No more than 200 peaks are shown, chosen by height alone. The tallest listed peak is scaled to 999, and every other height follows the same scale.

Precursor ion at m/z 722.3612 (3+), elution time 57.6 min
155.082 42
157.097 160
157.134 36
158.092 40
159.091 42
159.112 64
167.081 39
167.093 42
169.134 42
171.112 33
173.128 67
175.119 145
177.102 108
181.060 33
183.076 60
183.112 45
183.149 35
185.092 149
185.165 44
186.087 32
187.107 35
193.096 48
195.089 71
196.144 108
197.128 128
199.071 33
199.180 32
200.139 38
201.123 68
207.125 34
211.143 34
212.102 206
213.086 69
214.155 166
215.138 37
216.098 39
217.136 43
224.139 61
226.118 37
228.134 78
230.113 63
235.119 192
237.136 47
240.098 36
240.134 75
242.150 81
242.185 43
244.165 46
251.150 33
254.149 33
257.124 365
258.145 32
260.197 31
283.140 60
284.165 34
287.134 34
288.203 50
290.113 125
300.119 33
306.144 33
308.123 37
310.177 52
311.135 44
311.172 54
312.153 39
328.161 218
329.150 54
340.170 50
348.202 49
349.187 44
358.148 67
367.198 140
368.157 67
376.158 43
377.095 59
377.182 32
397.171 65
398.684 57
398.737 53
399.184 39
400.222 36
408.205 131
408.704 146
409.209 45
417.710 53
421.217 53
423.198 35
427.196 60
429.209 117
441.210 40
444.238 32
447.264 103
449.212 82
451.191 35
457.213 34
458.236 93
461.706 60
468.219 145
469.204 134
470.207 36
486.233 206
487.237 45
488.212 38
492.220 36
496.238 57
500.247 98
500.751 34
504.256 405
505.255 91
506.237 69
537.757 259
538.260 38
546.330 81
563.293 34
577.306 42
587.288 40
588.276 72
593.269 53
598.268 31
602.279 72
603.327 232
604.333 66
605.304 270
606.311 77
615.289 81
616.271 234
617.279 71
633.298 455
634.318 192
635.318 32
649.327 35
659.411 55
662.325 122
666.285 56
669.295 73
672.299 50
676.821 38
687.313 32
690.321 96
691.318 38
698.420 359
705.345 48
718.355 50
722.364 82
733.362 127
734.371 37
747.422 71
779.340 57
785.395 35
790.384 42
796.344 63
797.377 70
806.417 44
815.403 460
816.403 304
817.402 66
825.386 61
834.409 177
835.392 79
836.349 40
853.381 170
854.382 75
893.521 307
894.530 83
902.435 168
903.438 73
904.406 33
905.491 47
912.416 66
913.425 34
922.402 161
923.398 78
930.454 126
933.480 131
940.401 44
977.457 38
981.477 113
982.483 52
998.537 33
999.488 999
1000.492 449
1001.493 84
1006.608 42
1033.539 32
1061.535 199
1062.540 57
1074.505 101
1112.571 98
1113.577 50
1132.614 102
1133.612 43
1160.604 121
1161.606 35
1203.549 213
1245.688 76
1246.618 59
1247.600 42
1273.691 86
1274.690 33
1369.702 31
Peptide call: (+57.02)-AQATGFYGSLLPSPDVHGYK
Confidence: leaning, 75%
Labelled peaks: 310.18 (y2); 367.20 (y3); 504.26 (y4); 603.33 (y5); 718.36 (y6); 815.40 (y7); 408.21 (y7^2); 902.44 (y8); 999.49 (y9); 500.25 (y9^2); 1112.57 (y10); 1369.70 (y13); 257.12 (b2); 328.16 (b3); 429.21 (b4); 486.23 (b5); 633.30 (b6); 853.38 (b8); 349.19 (y3-H2O); 981.48 (y9-H2O); 240.10 (b2-NH3); 311.14 (b3-NH3); 468.22 (b5-H2O); 469.20 (b5-NH3); 615.29 (b6-H2O); 616.27 (b6-NH3); 779.34 (b7-NH3); 836.35 (b8-NH3); 922.40 (b9-H2O); 1246.62 (b12-NH3); 458.24 (a5); 605.30 (a6); 825.39 (a8); 722.36 (precursor^3); 157.10 (int(PS-CO)); 167.08 (int(PS-H2O)); 167.09 (int(HG-CO)); 173.13 (int(SL-CO)); 183.11 (int(SL-H2O)); 183.15 (int(LP-CO)); 185.09 (int(PS)); 195.09 (int(HG)); 201.12 (int(SL)); 211.14 (int(LP)); 212.10 (int(ATG-H2O)); 213.09 (int(PD)); 230.11 (int(ATG)); 237.14 (int(VH)); 240.13 (int(GSL-H2O)); 258.15 (int(GSL)); 290.11 (int(YGS-H2O)); 300.12 (int(SPD)); 306.14 (int(TGF)); 308.12 (int(YGS)); 312.15 (int(PDV)); 358.15 (int(HGY)); 368.16 (int(GFY)); 377.18 (int(ATGF)); 397.17 (int(PSPD)); 399.18 (int(SPDV)); 449.21 (int(PDVH)); 496.24 (int(PSPDV)); 506.24 (int(PDVHG)); 669.30 (int(PDVHGY)); 470.21 (b5-NH3 13C); 487.24 (b5 13C); 500.75 (y9^2 13C); 505.26 (y4 13C); 604.33 (y5 13C); 606.31 (a6 13C); 617.28 (b6-NH3 13C); 816.40 (y7 13C); 817.40 (y7 13C2); 854.38 (b8 13C); 903.44 (y8 13C); 923.40 (b9-H2O 13C); 982.48 (y9-H2O 13C); 1000.49 (y9 13C); 1001.49 (y9 13C2); 1113.58 (y10 13C)

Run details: The sample comes from Escherichia coli. The digestion used trypsin. Spectra were recorded on Q Exactive using HCD fragmentation.